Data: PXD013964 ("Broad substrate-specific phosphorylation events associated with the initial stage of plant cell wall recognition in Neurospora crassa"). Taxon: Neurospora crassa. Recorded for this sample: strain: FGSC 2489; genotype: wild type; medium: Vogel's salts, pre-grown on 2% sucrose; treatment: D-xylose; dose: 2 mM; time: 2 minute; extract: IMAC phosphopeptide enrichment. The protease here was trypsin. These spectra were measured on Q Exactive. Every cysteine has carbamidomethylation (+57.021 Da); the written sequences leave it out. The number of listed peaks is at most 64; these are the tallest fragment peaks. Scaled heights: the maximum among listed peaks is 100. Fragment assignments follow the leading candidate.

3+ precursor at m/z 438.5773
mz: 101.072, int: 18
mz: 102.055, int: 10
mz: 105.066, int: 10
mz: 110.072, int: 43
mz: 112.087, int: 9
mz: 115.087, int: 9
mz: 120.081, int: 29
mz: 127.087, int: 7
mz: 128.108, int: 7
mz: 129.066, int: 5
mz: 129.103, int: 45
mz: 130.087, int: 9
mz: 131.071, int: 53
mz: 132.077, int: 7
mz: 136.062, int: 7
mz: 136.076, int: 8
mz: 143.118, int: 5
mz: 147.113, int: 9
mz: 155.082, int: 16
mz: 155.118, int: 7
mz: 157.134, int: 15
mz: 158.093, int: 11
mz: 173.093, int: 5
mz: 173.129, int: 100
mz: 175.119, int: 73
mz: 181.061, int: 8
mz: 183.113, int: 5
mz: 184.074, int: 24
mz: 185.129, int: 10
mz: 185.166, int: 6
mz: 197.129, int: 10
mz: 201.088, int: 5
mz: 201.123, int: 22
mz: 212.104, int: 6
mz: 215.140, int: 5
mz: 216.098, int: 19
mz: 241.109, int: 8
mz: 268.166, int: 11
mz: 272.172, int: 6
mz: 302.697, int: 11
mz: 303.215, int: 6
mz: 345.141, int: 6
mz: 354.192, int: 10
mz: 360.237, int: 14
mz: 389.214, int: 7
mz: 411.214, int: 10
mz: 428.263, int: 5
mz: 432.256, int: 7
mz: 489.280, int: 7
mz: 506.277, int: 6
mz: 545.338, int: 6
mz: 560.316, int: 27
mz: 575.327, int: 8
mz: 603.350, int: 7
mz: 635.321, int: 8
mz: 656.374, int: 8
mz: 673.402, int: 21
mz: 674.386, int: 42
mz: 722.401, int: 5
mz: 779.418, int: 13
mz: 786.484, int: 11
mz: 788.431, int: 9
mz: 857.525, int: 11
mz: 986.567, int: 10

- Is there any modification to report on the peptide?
  No reportable modification.

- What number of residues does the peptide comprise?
  Number of residues: 11.

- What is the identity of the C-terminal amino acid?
  R, arginine.

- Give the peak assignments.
  101.072 (imm Q), 102.055 (imm E), 112.087 (imm R-NH3), 158.093 (y(1)-NH3), 175.119 (y(1)), 303.215 (y(2)), 432.256 (y(3)), 545.338 (y(4)), 656.374 (y(5)-H2O), 674.386 (y(5)), 788.431 (y(6))

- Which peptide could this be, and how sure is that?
  1) NQAIVNEIEKR (prob. 0.99)

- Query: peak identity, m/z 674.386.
  It is y(5) at m/z 674.386: the last 5 residues (EIEKR), charge 1+.